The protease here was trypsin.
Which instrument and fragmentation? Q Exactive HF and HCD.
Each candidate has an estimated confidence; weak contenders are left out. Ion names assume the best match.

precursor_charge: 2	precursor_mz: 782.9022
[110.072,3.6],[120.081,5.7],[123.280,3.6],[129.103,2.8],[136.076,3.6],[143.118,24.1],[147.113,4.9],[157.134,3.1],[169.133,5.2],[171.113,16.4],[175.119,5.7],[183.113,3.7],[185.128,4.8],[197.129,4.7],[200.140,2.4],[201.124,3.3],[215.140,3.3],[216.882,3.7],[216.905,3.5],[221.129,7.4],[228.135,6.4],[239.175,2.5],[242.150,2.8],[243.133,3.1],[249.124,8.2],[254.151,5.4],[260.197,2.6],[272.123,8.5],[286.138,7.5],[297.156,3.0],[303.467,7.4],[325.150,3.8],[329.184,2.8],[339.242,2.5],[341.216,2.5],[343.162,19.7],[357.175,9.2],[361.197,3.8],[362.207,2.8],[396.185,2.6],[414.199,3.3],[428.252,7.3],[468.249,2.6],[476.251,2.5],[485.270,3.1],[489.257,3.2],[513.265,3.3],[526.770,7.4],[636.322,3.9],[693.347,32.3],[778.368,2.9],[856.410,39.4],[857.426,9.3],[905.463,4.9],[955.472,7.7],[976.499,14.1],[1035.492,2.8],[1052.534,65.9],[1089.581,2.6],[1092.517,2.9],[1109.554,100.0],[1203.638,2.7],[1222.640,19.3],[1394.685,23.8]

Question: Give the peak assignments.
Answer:
175.119 → y1
361.197 → y2
489.257 → y3
636.322 → y4
693.347 → y5
856.410 → y6
955.472 → y7
1052.534 → y8
526.770 → y8^2
1109.554 → y9
1222.640 → y10
1394.685 → y12
171.113 → b2
228.135 → b3
343.162 → b4
513.265 → b6
1092.517 → y9-17
325.150 → b4-18
143.118 → a2
200.140 → a3
485.270 → a6
169.133 → internal PV-28
197.129 → internal PV
254.151 → internal GPV
272.123 → internal VGD
286.138 → internal GDL
120.081 → imm. F
136.076 → imm. Y

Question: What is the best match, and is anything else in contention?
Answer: AVGDLGPVYGFQWR - near certain, 99%

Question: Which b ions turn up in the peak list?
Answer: b2, b3, b4 and b6.

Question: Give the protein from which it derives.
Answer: Thymidylate synthase (Ts, O76511), residues 133 to 146.

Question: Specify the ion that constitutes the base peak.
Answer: m/z 1109.554 is y9: the last 9 residues (GPVYGFQWR), charge 1+.